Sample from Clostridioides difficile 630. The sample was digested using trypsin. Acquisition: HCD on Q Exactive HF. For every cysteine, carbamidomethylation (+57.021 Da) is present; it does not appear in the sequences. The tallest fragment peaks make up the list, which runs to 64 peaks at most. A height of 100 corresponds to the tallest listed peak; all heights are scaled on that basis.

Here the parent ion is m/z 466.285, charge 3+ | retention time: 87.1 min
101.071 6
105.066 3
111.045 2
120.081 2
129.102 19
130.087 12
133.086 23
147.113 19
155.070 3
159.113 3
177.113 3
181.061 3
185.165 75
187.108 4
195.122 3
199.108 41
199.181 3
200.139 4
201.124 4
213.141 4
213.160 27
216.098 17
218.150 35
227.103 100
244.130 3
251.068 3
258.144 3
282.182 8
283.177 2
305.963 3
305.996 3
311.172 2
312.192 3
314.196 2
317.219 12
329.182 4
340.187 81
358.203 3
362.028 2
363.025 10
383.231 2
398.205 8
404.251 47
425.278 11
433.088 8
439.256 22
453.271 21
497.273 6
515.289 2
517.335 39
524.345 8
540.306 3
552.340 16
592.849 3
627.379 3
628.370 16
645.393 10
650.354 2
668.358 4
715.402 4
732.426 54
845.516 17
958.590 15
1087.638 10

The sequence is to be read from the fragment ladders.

Taking the precursor at m/z 466.285 with its charge of 3+, we get a neutral mass of 1395.833 Da.

We read the y series from the C-terminus, starting from water plus a proton (19.018):
y1 147.113: +128.095 = K
y2 218.150: +71.037 = A
y3 317.219: +99.069 = V
y4 404.251: +87.032 = S
y5 517.335: +113.084 = L/I
y6 645.393: +128.058 = Q
y7 732.426: +87.033 = S
y8 845.516: +113.090 = L/I
y9 958.590: +113.074 = L/I
y10 1087.638: +129.048 = E
Taking the last y ion from MH+ leaves 309.20 = a stretch of undetermined residues

b ladder (N-terminus first), start = proton (1.007):
b2 213.160: +212.153 = a gap, perhaps L/I + V
b4 439.256: +226.096 = a gap, perhaps E + P
b5 552.340: +113.084 = L/I

Between the cleavages of b 213.160 and y 1087.638, by the precursor mass: 97.05 = P

From these steps alone: [gap 212.153]PELLSQLSVAK. Leu and Ile weigh the same, so both are written L.

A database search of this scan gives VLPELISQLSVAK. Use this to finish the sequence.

212.153: VL, 212.152 by calculation
The peptide's calculated mass is 1395.834 Da.

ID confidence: 99%
Peak annotations: 101.071 -> imm. Q, 129.102 -> y1-H2O, 130.087 -> y1-NH3, 147.113 -> y1, 159.113 -> y3++, 185.165 -> a2, 187.108 -> SV internal, 199.108 -> PE-CO internal, 200.139 -> y2-H2O, 201.124 -> y2-NH3, 213.160 -> b2, 216.098 -> SQ internal, 218.150 -> y2, 227.103 -> PE internal, 258.144 -> SVA internal, 311.172 -> ISQ-H2O internal, 314.196 -> y6-H2O++, 317.219 -> y3, 329.182 -> ISQ internal, 340.187 -> LPE internal, 358.203 -> y7-NH3++, 404.251 -> y4, 439.256 -> b4, 453.271 -> LPEL internal, 517.335 -> y5, 524.345 -> a5, 540.306 -> PELIS internal, 552.340 -> b5, 592.849 -> y11++, 627.379 -> y6-H2O, 628.370 -> y6-NH3, 645.393 -> y6, 668.358 -> PELISQ internal, 715.402 -> y7-NH3, 732.426 -> y7, 845.516 -> y8, 958.590 -> y9, 1087.638 -> y10